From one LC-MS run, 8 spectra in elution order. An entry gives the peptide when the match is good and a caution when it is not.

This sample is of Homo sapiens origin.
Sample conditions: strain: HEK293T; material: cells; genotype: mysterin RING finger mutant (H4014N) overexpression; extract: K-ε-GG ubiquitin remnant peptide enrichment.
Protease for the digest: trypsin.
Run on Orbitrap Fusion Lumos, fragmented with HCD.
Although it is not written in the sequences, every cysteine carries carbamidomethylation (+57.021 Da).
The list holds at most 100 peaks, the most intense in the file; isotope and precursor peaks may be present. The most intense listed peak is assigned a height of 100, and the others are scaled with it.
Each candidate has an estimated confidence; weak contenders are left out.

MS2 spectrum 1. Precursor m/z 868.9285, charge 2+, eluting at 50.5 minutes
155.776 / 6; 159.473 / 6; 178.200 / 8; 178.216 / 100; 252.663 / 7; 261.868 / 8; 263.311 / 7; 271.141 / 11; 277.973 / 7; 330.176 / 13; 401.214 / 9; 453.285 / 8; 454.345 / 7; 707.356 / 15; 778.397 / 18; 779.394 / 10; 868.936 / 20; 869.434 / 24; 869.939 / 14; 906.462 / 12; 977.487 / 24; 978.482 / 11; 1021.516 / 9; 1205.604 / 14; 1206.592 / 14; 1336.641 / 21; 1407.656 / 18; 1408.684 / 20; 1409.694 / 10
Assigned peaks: y7 707.356; y8 778.397; y9 906.462; y10 977.487; y12 1205.604; y13 1336.641; b2 330.176; b3 401.214; internal-AQA 271.141; y8 isotope 779.394; y10 isotope 978.482
Assignment: SK[GG]AMDLAQAGSTVESK (90%)
Calculated mass: 1735.8411 Da
Species: Homo sapiens
Precursor neutral mass: 1735.842 Da

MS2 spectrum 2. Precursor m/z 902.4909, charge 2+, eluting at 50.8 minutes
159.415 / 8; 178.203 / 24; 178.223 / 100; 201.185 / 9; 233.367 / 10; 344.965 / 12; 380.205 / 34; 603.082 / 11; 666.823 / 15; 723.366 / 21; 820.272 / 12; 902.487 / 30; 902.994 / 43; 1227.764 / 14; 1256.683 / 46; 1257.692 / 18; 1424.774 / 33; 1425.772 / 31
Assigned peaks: y11 1256.683; y13 1424.774; b2 380.205; b11 2+ 666.823; b12 2+ 723.366; precursor 2+ 902.487; precursor 2+ isotope 902.994; y11 isotope 1257.692; y13 isotope 1425.772
Assignment: K[GG]HPAPPPSNYEILVK (90%)
Calculated mass: 1802.9679 Da
Species: Homo sapiens
Precursor neutral mass: 1802.967 Da

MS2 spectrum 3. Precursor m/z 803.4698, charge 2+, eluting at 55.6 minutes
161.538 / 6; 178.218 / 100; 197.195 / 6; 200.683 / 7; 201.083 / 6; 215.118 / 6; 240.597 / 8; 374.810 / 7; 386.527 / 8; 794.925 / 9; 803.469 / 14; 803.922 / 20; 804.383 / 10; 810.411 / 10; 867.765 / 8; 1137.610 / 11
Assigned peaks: y6 810.411; y9 1137.610; precursor 2+ 803.469
Assignment: KNILLTIGSYK[GG]NK (50%); or KNILLTIGSYKNK[GG] (5%)
Precursor neutral mass: 1604.925 Da

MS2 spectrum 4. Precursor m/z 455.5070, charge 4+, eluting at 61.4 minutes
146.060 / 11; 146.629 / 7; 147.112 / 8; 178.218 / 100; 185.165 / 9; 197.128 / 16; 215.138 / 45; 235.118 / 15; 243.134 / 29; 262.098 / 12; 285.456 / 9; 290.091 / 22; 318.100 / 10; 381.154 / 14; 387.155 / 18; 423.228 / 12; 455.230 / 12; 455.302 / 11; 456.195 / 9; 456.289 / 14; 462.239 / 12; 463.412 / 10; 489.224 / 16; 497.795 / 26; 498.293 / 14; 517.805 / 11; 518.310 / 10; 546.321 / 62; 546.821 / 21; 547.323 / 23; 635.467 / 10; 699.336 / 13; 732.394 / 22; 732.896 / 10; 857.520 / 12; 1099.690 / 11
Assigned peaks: y1 147.112; y6 857.520; y7 2+ 497.795; y8 2+ 546.321; y12 2+ 732.394; b2 243.134; a2 215.138; y7 2+ isotope 498.293; y8 2+ isotope 546.821; y8 2+ 2nd isotope 547.323; y12 2+ isotope 732.896
Assignment: IELGDVTPHNIK[GG]QLK (85%)
Calculated mass: 1817.9999 Da
Species: Homo sapiens
Precursor neutral mass: 1817.999 Da

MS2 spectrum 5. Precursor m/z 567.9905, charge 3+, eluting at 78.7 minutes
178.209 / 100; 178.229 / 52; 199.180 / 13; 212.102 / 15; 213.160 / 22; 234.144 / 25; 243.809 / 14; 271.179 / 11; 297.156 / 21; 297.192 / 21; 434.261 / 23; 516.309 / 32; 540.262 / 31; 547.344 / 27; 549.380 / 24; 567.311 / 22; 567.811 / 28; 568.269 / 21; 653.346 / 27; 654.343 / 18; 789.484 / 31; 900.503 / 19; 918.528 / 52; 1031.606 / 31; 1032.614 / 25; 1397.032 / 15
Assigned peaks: y2 234.144; y4 434.261; y5 547.344; y6 789.484; y7 918.528; y8 1031.606; y8 2+ 516.309; y7-H2O 900.503; b5-H2O 540.262; b6-H2O 653.346; a3 271.179; internal-VL 213.160; y8 isotope 1032.614
Assignment: QAVCVLIEK[GG]LSLSK (90%)
Calculated mass: 1700.9495 Da
Species: Homo sapiens
Precursor neutral mass: 1700.950 Da

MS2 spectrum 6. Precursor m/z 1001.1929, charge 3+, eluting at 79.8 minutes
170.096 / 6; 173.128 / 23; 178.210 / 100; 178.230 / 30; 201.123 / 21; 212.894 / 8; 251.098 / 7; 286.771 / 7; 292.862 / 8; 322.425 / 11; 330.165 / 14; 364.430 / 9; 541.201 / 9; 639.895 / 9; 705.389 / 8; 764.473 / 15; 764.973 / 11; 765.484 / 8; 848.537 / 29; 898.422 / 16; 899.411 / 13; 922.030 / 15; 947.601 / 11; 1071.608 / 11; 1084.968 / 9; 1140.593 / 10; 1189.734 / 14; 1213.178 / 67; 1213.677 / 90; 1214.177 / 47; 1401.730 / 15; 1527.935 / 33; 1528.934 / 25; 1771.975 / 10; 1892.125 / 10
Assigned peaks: y7 848.537; y8 947.601; y9 1189.734; y13 1527.935; y13 2+ 764.473; y15 1771.975; y16 2+ 922.030; y19 2+ 1071.608; y22 2+ 1213.178; b2 201.123; b3 330.165; a2 173.128; y13 2+ isotope 764.973; y22 2+ isotope 1213.677; y22 2+ 2nd isotope 1214.177; y13 isotope 1528.934
Assignment: SLESCPGETVVAEDPAGLK[GG]VPLLLHQK (90%)
Calculated mass: 3000.5590 Da
Species: Homo sapiens
Precursor neutral mass: 3000.557 Da

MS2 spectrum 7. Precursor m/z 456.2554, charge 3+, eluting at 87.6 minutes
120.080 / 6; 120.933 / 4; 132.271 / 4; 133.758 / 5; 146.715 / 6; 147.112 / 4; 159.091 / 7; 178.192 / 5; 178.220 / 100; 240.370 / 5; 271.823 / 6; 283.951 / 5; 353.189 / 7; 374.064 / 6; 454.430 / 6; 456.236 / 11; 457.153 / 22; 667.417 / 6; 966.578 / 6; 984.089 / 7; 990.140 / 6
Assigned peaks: y1 147.112; y5 667.417; y7 966.578; F immonium 120.080; W immonium 159.091
Assignment: VDWGK[GG]FFLLK (90%)
Calculated mass: 1365.7445 Da
Species: Homo sapiens
Precursor neutral mass: 1365.744 Da

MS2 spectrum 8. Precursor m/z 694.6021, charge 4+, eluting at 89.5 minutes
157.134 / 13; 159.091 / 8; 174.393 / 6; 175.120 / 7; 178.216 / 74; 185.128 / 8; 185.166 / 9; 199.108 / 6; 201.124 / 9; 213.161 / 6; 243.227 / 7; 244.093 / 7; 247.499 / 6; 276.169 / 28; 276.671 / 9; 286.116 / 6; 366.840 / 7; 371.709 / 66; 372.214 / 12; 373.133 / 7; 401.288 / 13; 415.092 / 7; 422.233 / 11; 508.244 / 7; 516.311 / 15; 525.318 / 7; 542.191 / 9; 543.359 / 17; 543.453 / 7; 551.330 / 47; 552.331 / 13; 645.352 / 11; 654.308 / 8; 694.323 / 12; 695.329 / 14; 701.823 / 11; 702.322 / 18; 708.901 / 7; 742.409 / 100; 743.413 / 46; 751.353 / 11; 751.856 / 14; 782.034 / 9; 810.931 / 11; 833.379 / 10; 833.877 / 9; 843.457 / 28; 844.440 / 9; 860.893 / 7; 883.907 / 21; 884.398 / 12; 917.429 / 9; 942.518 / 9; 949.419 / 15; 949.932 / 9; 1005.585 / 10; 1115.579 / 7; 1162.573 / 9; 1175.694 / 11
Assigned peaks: y1 175.120; y3 401.288; y4 516.311; y5 645.352; y6 742.409; y6 2+ 371.709; y7 843.457; y7 2+ 422.233; y8 942.518; b2 244.093; b3 373.133; b13 2+ 860.893; b14 2+ 917.429; b4-NH3 542.191; internal-IV-CO 185.166; internal-TP 199.108; internal-SI 201.124; internal-IV 213.161; internal-KF 276.169; W immonium 159.091; y6 2+ isotope 372.214; y6 isotope 743.413
Assignment: QDEWIKFDDDK[GG]VSIVTPEDILR (60%); or QDEWIK[GG]FDDDKVSIVTPEDILR (30%)
Species: Homo sapiens
Precursor neutral mass: 2774.379 Da